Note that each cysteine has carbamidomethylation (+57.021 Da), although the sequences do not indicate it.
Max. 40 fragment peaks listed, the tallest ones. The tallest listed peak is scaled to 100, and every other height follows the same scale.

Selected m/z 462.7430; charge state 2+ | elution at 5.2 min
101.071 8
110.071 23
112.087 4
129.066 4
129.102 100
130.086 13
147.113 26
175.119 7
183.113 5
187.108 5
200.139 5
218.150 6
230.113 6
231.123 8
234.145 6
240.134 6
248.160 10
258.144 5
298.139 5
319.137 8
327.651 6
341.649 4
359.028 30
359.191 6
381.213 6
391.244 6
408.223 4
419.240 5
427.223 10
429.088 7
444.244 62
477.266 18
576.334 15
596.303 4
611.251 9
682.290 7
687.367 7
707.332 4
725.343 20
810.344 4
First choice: AKENTFSK (99%)
Chemical formula: C40H65N11O14 | Intensity explained: 41% | Backbone bonds with an ion: 6 of 7 | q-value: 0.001 | Protein: Peroxisomal ATPase PEX1 (PEX1, O43933)
Annotated peaks:
129.102	y1-H2O
130.086	y1-NH3
147.113	y1
183.113	b2-NH3
200.139	b2
234.145	y2
381.213	y3
427.223	y7++
596.303	y5
707.332	y6-H2O
725.343	y6
Probably mixed in: SQHSGNAQVTQTK (3+, m/z 462.56): y2 248.160, y4 477.266, y5 576.334, b6 611.251, b7 682.290, b8 810.344

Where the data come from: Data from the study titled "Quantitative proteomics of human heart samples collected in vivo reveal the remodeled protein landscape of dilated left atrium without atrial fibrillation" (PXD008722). Taxon: Homo sapiens. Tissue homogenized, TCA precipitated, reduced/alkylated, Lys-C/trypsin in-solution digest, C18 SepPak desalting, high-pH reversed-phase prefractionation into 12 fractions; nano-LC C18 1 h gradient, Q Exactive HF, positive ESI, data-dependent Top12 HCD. Conditions of this sample: material: right atrium biopsy; clinical group: mitral valve regurgitation; fraction: 8. Proteins were cut into peptides with trypsin. The fragmentation method was HCD.